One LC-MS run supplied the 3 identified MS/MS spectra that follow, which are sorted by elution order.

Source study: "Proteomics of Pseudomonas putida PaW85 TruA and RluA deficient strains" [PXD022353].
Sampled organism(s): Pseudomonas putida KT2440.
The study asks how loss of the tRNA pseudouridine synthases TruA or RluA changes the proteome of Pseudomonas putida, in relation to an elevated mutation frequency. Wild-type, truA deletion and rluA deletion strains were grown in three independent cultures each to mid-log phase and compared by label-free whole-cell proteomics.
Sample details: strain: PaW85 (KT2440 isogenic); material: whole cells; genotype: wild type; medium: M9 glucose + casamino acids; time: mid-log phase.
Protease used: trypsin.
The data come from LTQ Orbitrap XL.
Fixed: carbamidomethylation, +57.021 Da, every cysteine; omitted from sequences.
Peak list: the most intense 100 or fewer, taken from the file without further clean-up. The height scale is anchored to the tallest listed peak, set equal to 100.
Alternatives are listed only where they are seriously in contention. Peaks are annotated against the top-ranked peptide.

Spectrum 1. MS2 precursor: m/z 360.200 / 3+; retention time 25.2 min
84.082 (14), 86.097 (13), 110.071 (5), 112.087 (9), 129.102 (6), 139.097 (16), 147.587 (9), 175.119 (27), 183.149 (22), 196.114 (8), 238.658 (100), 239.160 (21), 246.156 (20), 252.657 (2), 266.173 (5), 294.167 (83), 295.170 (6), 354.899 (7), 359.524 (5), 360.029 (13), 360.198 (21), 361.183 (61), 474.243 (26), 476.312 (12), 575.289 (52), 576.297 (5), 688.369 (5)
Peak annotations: {"294.167": "b(2)", "575.289": "y(5)", "175.119": "y(1)", "474.243": "y(4)", "360.198": "parent+++", "86.097": "imm(L/I)", "112.087": "imm(R-NH3)", "147.587": "b(2)++", "196.114": "b(3)++", "295.170": "b(2) iso1", "576.297": "y(5) iso1", "110.071": "imm(H)", "688.369": "y(6)", "266.173": "a(2)", "252.657": "b(4)++"}
Proposed peptide: RHPLTNANR
Estimated confidence: very strong, 99%
Also possible: -
Formula: C44H75N19O13 | Monoisotopic mass: 1077.5792 Da | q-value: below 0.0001 | Precursor neutral mass: 1077.578 Da | Order not fixed by the main ion series: R1-H2, N6-N8

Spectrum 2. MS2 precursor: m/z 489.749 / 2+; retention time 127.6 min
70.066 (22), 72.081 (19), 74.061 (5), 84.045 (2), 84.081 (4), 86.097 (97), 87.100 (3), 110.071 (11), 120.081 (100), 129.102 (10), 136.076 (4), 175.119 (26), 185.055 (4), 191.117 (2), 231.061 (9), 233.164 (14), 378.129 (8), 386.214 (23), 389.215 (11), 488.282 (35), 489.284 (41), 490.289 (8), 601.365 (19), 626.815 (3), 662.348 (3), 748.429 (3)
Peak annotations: {"120.081": "imm(F)", "86.097": "imm(L/I)", "175.119": "y(1)", "72.081": "imm(V)", "601.365": "y(5)", "389.215": "y(3)", "231.061": "b(2)", "378.129": "b(3)", "748.429": "y(6)", "87.100": "imm(L/I) iso1"}
Proposed peptide: DDFLVVDR
Estimated confidence: strong, 95%
Also possible: -
Formula: C43H67N11O15 | Monoisotopic mass: 977.4818 Da | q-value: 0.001 | Precursor neutral mass: 977.483 Da | Order not fixed by the main ion series: L4-V5, V6-D7

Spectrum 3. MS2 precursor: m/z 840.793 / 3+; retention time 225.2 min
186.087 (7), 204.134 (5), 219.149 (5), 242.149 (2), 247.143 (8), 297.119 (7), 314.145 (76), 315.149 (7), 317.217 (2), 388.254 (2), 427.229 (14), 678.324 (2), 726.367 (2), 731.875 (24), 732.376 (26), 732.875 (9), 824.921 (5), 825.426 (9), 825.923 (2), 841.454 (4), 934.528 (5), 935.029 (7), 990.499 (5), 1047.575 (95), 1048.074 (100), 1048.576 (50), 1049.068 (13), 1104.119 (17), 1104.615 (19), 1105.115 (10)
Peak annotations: {"1048.074": "y(20)++ iso1", "1047.575": "y(20)++", "314.145": "b(3)", "1048.576": "y(20)++ iso2", "1104.615": "y(21)++ iso1", "1104.119": "y(21)++", "427.229": "b(4)", "1105.115": "y(21)++ iso2", "186.087": "b(2)", "297.119": "b(3)-NH3", "315.149": "b(3) iso1", "935.029": "y(18)++ iso1", "934.528": "y(18)++", "204.134": "y(2)", "317.217": "y(3)", "726.367": "b(13)++", "388.254": "y(4)", "242.149": "internal QL"}
Proposed peptide: NAQLPESPTERLDAELLLAAAIGK
Estimated confidence: strong, 90%
Also possible: -
Formula: C110H186N30O37 | Monoisotopic mass: 2519.3595 Da | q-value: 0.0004 | Precursor neutral mass: 2519.357 Da | Order not fixed by the main ion series: N1-A2, P5-E6, S7-D13, A14-A20, G23-K24